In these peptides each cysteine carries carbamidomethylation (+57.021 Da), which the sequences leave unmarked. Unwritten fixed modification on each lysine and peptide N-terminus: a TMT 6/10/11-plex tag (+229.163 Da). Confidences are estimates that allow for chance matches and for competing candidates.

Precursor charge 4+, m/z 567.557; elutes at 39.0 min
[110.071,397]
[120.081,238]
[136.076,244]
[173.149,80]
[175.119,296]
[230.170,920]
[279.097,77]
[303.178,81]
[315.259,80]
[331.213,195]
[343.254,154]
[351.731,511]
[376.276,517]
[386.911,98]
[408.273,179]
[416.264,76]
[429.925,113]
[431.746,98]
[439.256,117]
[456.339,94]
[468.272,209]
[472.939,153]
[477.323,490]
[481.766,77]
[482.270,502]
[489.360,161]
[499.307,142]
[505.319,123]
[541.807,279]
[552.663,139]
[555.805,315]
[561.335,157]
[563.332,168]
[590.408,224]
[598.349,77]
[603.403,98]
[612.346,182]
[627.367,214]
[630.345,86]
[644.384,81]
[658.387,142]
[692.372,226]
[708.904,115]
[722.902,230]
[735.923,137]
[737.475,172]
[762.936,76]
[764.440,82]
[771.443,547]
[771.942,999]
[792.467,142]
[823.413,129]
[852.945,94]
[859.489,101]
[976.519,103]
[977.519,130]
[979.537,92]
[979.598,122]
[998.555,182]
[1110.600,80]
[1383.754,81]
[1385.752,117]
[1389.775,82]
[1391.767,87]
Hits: {"RKPMSQEEMEFIQR": "99%"}
Mods: only the fixed ones
Backbone bonds with an ion: 7 of 13
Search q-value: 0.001
Neutral mass: 2266.199 Da
Assignments: immonium F = 120.081 | y1 = 175.119 | intact tag = 230.170 | y2 = 303.178 | y3 = 416.264 | b7^3 = 439.256 | b8^3 = 482.270 | y4 = 563.332 | b7^2 = 658.387 | y5 = 692.372 | b8^2 = 722.902 | y6 = 823.413 | b10^2 = 852.945

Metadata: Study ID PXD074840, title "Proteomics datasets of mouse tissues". Organism of origin: Mus musculus. The digestion used trypsin. Tandem mass spectra were obtained on Orbitrap Exploris 240 by means of HCD fragmentation.